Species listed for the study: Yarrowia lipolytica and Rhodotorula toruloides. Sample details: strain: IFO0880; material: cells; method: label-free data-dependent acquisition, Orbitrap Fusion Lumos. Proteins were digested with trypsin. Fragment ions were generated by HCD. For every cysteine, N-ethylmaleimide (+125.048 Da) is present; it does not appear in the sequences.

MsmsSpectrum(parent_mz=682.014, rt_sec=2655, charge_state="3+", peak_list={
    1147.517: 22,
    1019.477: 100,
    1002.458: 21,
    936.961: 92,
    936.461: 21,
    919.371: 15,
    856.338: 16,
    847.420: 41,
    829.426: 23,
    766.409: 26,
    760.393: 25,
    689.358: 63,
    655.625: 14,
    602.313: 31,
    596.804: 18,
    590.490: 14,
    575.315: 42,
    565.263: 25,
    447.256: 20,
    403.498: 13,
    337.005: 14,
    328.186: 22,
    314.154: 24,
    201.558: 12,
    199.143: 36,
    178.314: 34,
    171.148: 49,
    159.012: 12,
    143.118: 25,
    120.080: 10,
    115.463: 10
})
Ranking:
1. VVELANGTLQGDSANGATQAK (90%)
Elemental formula: C84H142N26O33
Calculated mass: 2043.0233 Da
Protein: Cystathionine beta-lyase (FGENESH: predicted gene_1.343, A0A0K3C736)
Residues: 439-459
Organism: Rhodotorula toruloides
Stretches of unproven order: L4-Q10, G11-D12, G16-A17, T18-K21
Peak assignments: {"447.256": "y4", "575.315": "y6", "689.358": "y7", "760.393": "y8", "847.420": "y9", "1019.477": "y11", "199.143": "b2", "328.186": "b3", "565.263": "y12-H2O++", "766.409": "b8-H2O", "171.148": "a2"}